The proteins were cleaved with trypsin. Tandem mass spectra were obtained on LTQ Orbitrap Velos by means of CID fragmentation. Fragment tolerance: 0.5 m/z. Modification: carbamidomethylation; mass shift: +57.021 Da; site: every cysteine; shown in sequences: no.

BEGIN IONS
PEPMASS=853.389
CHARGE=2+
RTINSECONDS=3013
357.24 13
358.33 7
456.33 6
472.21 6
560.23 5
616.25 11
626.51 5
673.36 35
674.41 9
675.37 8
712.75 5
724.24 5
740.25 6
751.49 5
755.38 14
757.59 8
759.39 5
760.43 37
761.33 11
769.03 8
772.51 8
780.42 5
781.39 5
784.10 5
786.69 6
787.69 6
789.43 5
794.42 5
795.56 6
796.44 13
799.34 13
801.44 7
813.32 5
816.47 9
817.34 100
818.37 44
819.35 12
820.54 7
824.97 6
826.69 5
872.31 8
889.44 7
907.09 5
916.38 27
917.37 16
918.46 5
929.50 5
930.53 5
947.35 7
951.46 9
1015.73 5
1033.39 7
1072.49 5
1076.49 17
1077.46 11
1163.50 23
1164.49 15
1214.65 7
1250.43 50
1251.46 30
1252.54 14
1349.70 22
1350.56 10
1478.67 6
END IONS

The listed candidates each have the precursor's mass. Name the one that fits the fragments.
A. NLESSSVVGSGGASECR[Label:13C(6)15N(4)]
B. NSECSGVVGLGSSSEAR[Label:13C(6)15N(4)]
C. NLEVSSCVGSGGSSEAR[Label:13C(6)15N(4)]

Option C, NLEVSSCVGSGGSSEAR[Label:13C(6)15N(4)]. Count the b and y ions that match: 7 for A, 3 for B and 18 for C.

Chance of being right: 99%
Fragment ions:
| m/z | ion |
|---|---|
| 472.21 | y4 |
| 616.25 | y6 |
| 673.36 | y7 |
| 760.43 | y8 |
| 817.34 | y9 |
| 916.38 | y10 |
| 1076.49 | y11 |
| 1163.50 | y12 |
| 1250.43 | y13 |
| 1349.70 | y14 |
| 1478.67 | y15 |
| 796.44 | y16²⁺ |
| 357.24 | b3 |
| 456.33 | b4 |
| 889.44 | b8 |
| 1033.39 | b10 |
| 799.34 | y9-H2O |
| 772.51 | b7-H2O |
| 872.31 | b8-NH3 |
| 929.50 | b9-NH3 |
| 1072.49 | b11-H2O |
| 674.41 | y7 isotope |
| 761.33 | y8 isotope |
| 818.37 | y9 isotope |
| 917.37 | y10 isotope |
| 1077.46 | y11 isotope |
| 1164.49 | y12 isotope |
| 1251.46 | y13 isotope |
| 1350.56 | y14 isotope |